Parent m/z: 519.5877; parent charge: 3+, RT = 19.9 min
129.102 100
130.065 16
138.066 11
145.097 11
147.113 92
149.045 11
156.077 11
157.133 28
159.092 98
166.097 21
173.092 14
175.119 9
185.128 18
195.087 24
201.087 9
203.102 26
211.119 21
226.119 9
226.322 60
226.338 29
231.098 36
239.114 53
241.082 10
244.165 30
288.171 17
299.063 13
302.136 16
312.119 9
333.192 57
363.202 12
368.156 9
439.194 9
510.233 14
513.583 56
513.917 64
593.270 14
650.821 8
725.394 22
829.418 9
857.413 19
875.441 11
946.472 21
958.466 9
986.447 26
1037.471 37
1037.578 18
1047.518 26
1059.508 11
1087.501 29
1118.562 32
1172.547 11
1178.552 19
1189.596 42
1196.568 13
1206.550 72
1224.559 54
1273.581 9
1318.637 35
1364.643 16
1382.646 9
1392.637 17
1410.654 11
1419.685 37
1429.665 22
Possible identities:
- HTEAATAQREEWK, probability 99%
PTMs: none
Molecular formula: C66H101N21O23
Monoisotopic mass: 1555.7379 Da
Precursor mass error: +2.2 ppm
Explained intensity: 63%
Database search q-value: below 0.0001
Protein: Heterogeneous nuclear ribonucleoprotein D0 (Hnrnpd, Q9JJ54)
Order not fixed by the main ion series: Q8-E11
Fragment matches: 129.102 = y1-H2O, 145.097 = internal AT-CO, 147.113 = y1, 159.092 = immonium W, 173.092 = internal AT, 201.087 = internal EA, 203.102 = internal TE-CO, 211.119 = a2, 231.098 = internal TE, 239.114 = b2, 302.136 = internal TEA, 333.192 = y2, 368.156 = b3, 439.194 = b4, 510.233 = b5, 513.583 = prec-H2O+++, 513.917 = prec-H2O+++ 13C, 593.270 = b6-H2O, 650.821 = y11-H2O++, 875.441 = y6, 946.472 = y7, 1047.518 = y8, 1118.562 = y9, 1189.596 = y10, 1196.568 = a11, 1206.550 = b11-H2O, 1224.559 = b11, 1318.637 = y11, 1392.637 = b12-H2O, 1419.685 = y12

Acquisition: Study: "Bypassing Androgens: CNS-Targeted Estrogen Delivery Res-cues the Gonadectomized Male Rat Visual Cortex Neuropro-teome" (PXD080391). The origin of the sample is Rattus norvegicus. The study asks how androgen deprivation by orchiectomy changes the visual cortex proteome of male Brown Norway rats. It also tests whether brain-targeted estradiol delivery from DHED prodrug eye drops reverses these changes. The discovery comparison is intact (naive) versus orchiectomized rats, n=5 each; a second set compares orchiectomized rats given DHED or vehicle eye drops for 21 days. Experimental condition: strain: Brown Norway; material: visual cortex. The digestion used trypsin. Instrument for these spectra: Orbitrap Exploris 480.